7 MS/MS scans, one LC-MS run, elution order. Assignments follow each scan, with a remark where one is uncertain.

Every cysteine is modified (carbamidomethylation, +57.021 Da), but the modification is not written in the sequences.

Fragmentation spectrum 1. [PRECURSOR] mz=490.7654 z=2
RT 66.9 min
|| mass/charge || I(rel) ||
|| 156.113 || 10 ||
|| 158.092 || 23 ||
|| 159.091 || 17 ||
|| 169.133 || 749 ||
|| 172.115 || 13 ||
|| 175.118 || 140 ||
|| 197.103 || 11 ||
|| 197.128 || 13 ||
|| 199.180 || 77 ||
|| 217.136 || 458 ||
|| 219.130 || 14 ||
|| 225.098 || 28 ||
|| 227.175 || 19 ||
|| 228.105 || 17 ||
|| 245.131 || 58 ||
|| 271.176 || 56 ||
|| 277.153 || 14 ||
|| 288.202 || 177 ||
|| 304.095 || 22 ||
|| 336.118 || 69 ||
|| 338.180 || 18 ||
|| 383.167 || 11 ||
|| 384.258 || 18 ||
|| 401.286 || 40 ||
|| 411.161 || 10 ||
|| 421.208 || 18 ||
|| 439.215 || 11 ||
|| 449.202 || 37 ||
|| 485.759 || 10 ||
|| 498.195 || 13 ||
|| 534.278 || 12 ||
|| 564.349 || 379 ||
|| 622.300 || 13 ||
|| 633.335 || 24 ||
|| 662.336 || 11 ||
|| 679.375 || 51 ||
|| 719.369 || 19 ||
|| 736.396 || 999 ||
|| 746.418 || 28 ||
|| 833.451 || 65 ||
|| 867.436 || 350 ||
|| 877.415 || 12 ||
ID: LMGDYLLR [0.99]
Share of listed intensity explained: 73%
Fragment ions:
m/z 175.118: y1
m/z 288.202: y2
m/z 401.286: y3
m/z 564.349: y4
m/z 679.375: y5
m/z 736.396: y6
m/z 867.436: y7
m/z 245.131: b2
m/z 158.092: y1-NH3
m/z 271.176: y2-NH3
m/z 384.258: y3-NH3
m/z 719.369: y6-NH3
m/z 217.136: a2
m/z 199.180: int. LL-CO
m/z 227.175: int. LL
m/z 277.153: int. YL
m/z 304.095: int. MGD
m/z 336.118: int. GDY
m/z 449.202: int. GDYL

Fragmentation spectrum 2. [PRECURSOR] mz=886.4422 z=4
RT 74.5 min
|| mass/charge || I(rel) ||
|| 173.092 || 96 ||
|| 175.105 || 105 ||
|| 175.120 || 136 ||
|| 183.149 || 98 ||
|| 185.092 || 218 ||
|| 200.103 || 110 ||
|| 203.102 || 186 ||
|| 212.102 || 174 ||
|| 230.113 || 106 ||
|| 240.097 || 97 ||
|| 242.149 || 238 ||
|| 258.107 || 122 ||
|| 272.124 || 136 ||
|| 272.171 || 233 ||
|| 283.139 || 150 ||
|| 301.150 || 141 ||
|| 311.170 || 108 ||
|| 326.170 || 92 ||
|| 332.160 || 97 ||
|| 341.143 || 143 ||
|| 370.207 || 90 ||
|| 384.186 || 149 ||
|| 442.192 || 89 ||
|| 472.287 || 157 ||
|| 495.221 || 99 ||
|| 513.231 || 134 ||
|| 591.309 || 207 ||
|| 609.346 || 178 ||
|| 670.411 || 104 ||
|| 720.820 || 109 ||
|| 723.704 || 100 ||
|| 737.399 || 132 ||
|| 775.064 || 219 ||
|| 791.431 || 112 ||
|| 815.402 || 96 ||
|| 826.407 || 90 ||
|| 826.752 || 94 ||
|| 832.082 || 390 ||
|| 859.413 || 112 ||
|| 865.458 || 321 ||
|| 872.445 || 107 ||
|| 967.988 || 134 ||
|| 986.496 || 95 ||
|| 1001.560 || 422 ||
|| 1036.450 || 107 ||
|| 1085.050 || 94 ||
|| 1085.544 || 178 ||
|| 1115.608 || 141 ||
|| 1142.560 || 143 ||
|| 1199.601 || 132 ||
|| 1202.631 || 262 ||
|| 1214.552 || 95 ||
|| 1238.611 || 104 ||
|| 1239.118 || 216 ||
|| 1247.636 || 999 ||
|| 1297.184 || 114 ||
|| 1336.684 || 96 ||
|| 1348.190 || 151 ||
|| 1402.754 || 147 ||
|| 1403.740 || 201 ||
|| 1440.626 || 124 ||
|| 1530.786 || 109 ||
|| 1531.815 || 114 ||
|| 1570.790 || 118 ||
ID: TTSSTATAQTVPIDSFHNLSFTEQIQQHSLPR [0.90]
Share of listed intensity explained: 58%
Fragment ions:
m/z 175.120: y1
m/z 272.171: y2
m/z 472.287: y4
m/z 609.346: y5
m/z 737.399: y6
m/z 865.458: y7
m/z 1336.684: y11
m/z 1570.790: y13
m/z 967.988: y16(2+)
m/z 1085.050: y18(2+)
m/z 723.704: y18(3+)
m/z 1142.560: y19(2+)
m/z 1247.636: y21(2+)
m/z 832.082: y21(3+)
m/z 1297.184: y22(2+)
m/z 203.102: b2
m/z 1238.611: y21-H2O(2+)
m/z 1239.118: y21-NH3(2+)
m/z 185.092: b2-H2O
m/z 272.124: b3-H2O
m/z 175.105: a2
m/z 173.092: int. TA
m/z 200.103: int. AQ
m/z 212.102: int. QT-H2O
m/z 230.113: int. QT
m/z 240.097: int. EQ-H2O
m/z 242.149: int. QI
m/z 258.107: int. EQ
m/z 283.139: int. TAQ-H2O
m/z 301.150: int. TAQ
m/z 326.170: int. PID
m/z 370.207: int. QIQ
m/z 1085.544: y18(2+) isotope

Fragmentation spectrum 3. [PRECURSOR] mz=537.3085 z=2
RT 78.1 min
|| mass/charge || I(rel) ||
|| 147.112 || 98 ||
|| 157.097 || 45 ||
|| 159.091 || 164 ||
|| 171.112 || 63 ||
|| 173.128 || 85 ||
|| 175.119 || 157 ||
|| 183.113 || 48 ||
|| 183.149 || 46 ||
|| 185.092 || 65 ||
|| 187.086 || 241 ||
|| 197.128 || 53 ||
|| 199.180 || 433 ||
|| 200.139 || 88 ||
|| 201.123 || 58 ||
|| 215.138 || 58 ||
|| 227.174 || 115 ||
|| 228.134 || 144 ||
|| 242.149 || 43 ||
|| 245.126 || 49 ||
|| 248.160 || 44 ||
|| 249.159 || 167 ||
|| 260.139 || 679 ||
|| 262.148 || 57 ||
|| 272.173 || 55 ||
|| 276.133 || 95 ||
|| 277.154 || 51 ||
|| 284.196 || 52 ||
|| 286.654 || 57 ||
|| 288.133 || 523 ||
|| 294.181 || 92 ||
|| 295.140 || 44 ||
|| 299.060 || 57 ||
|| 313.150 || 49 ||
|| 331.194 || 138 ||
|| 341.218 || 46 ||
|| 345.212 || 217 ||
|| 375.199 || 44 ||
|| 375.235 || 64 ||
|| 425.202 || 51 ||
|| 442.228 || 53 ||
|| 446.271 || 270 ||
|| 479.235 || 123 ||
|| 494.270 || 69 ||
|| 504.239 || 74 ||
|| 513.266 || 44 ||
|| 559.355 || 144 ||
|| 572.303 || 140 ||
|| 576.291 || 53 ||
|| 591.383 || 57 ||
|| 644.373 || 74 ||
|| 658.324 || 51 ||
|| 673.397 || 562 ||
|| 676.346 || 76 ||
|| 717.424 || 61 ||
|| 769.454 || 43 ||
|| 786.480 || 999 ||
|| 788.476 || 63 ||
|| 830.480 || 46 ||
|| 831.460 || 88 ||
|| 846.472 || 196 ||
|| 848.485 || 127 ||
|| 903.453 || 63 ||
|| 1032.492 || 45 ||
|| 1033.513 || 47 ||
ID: TWLNIALSR [0.99]
Share of listed intensity explained: 51%
Fragment ions:
m/z 175.119: y1
m/z 262.148: y2
m/z 375.235: y3
m/z 446.271: y4
m/z 559.355: y5
m/z 673.397: y6
m/z 786.480: y7
m/z 288.133: b2
m/z 245.126: y2-NH3
m/z 769.454: y7-NH3
m/z 260.139: a2
m/z 173.128: int. LS-CO
m/z 183.113: int. LS-H2O
m/z 200.139: int. LN-CO
m/z 201.123: int. LS
m/z 228.134: int. LN
m/z 341.218: int. LNI
m/z 159.091: imm W

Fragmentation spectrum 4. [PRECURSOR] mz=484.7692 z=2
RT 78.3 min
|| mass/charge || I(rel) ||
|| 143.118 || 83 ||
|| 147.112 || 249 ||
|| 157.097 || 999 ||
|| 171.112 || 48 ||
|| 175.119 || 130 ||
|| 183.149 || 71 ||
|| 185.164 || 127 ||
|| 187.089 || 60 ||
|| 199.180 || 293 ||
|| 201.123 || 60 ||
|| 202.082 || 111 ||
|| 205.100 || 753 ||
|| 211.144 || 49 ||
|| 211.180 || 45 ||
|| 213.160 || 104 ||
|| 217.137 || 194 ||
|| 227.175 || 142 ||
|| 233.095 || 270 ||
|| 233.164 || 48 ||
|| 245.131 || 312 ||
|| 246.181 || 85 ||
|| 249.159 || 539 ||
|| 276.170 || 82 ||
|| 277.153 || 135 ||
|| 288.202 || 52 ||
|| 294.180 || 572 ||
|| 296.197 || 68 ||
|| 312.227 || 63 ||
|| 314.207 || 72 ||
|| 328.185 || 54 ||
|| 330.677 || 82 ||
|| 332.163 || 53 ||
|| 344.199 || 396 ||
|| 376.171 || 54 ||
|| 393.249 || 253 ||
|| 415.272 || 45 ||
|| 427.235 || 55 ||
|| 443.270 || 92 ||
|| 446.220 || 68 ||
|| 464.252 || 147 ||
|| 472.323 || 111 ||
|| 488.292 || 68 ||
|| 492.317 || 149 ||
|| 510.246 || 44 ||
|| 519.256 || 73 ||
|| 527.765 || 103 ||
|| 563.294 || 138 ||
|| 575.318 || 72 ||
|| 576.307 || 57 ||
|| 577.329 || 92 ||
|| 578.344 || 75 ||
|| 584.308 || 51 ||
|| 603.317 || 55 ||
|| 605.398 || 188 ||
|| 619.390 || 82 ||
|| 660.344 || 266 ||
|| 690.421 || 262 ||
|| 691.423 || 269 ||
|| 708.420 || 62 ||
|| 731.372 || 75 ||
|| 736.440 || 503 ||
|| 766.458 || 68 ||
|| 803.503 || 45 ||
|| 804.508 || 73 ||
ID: TMMLVVFK [0.99]
Share of listed intensity explained: 37%
Fragment ions:
m/z 147.112: y1
m/z 294.180: y2
m/z 393.249: y3
m/z 492.317: y4
m/z 605.398: y5
m/z 736.440: y6
m/z 233.095: b2
m/z 276.170: y2-H2O
m/z 277.153: y2-NH3
m/z 205.100: a2
m/z 312.227: int. LVV
m/z 344.199: int. MLV
m/z 376.171: int. MML
m/z 443.270: int. MLVV

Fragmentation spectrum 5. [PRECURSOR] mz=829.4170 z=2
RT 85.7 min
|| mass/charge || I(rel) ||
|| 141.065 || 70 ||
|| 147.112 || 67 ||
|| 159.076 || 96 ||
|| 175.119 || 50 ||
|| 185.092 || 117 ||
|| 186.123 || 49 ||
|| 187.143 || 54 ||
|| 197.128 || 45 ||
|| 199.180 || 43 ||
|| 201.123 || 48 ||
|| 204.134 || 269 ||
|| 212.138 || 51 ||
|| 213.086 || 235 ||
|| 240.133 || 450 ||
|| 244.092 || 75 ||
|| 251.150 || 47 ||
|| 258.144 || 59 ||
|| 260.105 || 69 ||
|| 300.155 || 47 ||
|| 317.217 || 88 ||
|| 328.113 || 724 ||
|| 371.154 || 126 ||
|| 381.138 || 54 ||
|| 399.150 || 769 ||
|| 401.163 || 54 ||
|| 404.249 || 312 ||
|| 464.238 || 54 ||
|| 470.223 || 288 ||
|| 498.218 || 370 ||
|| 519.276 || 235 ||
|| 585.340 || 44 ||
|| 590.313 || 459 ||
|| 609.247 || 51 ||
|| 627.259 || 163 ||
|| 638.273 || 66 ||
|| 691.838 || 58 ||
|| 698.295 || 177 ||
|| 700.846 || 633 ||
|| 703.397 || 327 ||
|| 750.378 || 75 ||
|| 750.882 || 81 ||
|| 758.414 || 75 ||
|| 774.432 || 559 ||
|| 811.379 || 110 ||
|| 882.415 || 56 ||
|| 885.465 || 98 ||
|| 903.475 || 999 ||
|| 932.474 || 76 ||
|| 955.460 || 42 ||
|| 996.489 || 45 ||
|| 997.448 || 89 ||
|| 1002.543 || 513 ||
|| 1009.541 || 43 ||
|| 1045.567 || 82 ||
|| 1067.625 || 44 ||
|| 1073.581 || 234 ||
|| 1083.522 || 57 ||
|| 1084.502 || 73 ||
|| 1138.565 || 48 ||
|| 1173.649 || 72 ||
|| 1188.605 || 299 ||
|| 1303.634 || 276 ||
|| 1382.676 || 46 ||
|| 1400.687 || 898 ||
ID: GTVPDDAVEALADSLGK [0.99]
Share of listed intensity explained: 85%
Fragment ions:
m/z 147.112: y1
m/z 204.134: y2
m/z 317.217: y3
m/z 404.249: y4
m/z 519.276: y5
m/z 590.313: y6
m/z 703.397: y7
m/z 774.432: y8
m/z 903.475: y9
m/z 1002.543: y10
m/z 1073.581: y11
m/z 1188.605: y12
m/z 1303.634: y13
m/z 1400.687: y14
m/z 700.846: y14(2+)
m/z 750.378: y15(2+)
m/z 159.076: b2
m/z 258.144: b3
m/z 470.223: b5
m/z 186.123: y2-H2O
m/z 885.465: y9-H2O
m/z 1382.676: y14-H2O
m/z 691.838: y14-H2O(2+)
m/z 141.065: b2-H2O
m/z 240.133: b3-H2O
m/z 638.273: b7-H2O
m/z 185.092: int. PD-CO
m/z 197.128: int. VP
m/z 201.123: int. TV
m/z 213.086: int. PD
m/z 300.155: int. AVE
m/z 328.113: int. PDD
m/z 399.150: int. PDDA
m/z 401.163: int. DDAV
m/z 498.218: int. PDDAV
m/z 627.259: int. PDDAVE
m/z 750.882: y15(2+) isotope

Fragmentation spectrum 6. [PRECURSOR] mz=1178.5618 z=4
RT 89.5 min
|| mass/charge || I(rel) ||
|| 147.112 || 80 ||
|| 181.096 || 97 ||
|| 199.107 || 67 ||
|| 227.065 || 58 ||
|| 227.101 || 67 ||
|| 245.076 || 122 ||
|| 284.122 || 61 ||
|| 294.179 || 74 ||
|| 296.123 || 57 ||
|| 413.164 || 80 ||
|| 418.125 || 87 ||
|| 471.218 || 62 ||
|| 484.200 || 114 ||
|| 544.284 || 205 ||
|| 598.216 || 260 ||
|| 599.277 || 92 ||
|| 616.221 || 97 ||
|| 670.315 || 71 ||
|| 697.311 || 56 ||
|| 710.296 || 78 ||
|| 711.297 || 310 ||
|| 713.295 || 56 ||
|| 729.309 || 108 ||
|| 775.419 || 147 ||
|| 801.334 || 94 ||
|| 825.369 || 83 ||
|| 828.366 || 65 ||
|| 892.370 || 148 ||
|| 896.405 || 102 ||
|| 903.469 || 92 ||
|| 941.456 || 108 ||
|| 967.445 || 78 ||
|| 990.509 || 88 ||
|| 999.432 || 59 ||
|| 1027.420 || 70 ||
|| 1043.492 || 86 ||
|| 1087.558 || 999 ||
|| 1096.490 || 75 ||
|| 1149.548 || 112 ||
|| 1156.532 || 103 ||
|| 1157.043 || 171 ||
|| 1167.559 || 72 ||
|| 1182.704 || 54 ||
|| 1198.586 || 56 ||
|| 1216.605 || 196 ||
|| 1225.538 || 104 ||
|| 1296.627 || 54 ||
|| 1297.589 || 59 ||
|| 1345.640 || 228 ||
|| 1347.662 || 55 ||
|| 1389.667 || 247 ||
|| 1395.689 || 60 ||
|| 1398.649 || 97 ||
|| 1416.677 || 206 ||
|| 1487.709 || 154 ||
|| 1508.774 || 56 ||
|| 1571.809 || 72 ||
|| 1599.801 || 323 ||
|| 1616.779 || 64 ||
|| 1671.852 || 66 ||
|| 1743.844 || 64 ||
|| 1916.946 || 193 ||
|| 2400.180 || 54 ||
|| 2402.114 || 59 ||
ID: QSYHHYTLLPDALNVEHSRNAM[Oxidation]QIQSDNLYKSDFTNWMK [0.50]; else QSYHHYTLLPDALNVEHSRNAMQIQSDNLYKSDFTNWM[Oxidation]K [0.10]
Localization is not certain.
Fragment ions under the best match:
m/z 147.112: y1
m/z 471.218: y7(2+)
m/z 1156.532: y9
m/z 1225.538: y20(2+)
m/z 941.456: b16(2+)
m/z 1297.589: b22(2+)
m/z 1416.677: b36(3+)

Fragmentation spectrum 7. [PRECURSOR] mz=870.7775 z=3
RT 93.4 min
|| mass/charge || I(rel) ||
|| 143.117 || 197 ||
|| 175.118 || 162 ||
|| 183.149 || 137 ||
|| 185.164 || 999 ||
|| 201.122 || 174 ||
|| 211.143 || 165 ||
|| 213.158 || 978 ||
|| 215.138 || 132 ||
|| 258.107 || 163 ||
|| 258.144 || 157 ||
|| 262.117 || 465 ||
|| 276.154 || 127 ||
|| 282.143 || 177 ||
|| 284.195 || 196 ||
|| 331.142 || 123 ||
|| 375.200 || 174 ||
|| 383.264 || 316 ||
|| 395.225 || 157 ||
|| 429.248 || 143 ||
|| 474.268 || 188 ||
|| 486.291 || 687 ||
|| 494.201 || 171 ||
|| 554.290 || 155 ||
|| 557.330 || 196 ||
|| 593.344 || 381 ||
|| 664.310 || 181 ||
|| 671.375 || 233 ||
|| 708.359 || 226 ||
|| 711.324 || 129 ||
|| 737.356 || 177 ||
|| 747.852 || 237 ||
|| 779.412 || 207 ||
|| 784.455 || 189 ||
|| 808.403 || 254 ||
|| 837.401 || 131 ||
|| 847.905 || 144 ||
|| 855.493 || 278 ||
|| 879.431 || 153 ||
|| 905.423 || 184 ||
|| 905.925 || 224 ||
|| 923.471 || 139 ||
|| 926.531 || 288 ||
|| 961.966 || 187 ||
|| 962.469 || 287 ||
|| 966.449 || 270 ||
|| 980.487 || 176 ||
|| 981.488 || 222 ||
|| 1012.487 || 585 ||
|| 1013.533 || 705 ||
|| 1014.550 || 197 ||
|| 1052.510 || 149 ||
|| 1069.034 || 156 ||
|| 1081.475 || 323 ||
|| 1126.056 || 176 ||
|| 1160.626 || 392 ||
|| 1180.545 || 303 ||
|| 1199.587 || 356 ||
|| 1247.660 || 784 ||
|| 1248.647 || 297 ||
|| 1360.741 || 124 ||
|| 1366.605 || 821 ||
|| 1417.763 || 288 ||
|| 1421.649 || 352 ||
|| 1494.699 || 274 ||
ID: VLFNITLDSIKGEVDEEDAALYR [0.99]
Share of listed intensity explained: 51%
Fragment ions:
m/z 175.118: y1
m/z 593.344: y5
m/z 708.359: y6
m/z 837.401: y7
m/z 966.449: y8
m/z 1081.475: y9
m/z 1180.545: y10
m/z 1366.605: y12
m/z 1494.699: y13
m/z 747.852: y13(2+)
m/z 847.905: y15(2+)
m/z 905.423: y16(2+)
m/z 961.966: y17(2+)
m/z 1012.487: y18(2+)
m/z 1069.034: y19(2+)
m/z 1126.056: y20(2+)
m/z 1199.587: y21(2+)
m/z 213.158: b2
m/z 474.268: b4
m/z 671.375: b6-NH3
m/z 784.455: b7-NH3
m/z 185.164: a2
m/z 201.122: int. SI
m/z 215.138: int. IT
m/z 258.107: int. DAA
m/z 262.117: int. FN
m/z 375.200: int. LFN
m/z 905.925: y16(2+) isotope
m/z 962.469: y17(2+) isotope

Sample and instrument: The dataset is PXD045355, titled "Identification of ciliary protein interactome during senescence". Material from Homo sapiens was analysed. Sample details: strain: RPTEC/TERT1; material: renal proximal tubular epithelial cells; genotype: APEX2 only; extract: streptavidin enrichment of biotinylated proteins. The protein sample was treated with trypsin for digestion. Instrument | Q Exactive.